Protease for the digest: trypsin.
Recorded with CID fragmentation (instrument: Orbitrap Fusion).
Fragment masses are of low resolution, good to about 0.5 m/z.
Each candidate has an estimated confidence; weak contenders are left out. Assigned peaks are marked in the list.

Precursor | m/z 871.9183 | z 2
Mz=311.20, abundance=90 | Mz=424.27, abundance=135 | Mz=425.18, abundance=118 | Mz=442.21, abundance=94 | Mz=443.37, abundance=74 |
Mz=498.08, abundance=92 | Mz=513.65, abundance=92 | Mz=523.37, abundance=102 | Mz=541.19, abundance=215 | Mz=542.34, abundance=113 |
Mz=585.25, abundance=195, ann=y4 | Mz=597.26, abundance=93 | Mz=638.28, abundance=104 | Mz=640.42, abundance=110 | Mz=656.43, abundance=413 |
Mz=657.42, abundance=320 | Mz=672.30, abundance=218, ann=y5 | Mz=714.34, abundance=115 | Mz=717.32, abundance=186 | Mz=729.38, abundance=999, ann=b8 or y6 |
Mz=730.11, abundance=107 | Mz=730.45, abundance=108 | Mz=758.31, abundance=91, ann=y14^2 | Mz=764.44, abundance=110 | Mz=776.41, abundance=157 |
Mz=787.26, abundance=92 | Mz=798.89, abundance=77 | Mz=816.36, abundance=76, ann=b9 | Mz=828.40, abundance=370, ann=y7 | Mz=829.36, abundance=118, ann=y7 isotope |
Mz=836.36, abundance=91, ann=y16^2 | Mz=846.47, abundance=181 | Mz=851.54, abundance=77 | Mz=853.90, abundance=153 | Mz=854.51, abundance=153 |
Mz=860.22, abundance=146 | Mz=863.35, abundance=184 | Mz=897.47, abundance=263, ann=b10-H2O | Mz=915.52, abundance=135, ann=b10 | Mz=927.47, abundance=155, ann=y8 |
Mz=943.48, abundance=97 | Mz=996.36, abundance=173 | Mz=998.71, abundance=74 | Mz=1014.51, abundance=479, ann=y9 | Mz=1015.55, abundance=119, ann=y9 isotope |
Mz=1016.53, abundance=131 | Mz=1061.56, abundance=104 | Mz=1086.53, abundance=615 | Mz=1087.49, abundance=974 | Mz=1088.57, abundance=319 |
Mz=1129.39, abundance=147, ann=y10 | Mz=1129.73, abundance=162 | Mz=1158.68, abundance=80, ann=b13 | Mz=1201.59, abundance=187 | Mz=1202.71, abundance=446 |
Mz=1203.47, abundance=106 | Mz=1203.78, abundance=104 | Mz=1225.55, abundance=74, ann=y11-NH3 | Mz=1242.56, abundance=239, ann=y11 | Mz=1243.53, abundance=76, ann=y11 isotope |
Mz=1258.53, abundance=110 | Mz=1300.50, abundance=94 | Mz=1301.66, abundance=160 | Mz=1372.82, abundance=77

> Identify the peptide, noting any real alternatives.
AVGSSVLDSVVGSSYC[+57.0215]R - confident

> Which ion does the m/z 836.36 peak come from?
That peak, m/z 836.36, is y16^2: the last 16 residues (VGSSVLDSVVGSSYCR), charge 2+.

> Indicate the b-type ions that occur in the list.
b9, b10 and b13.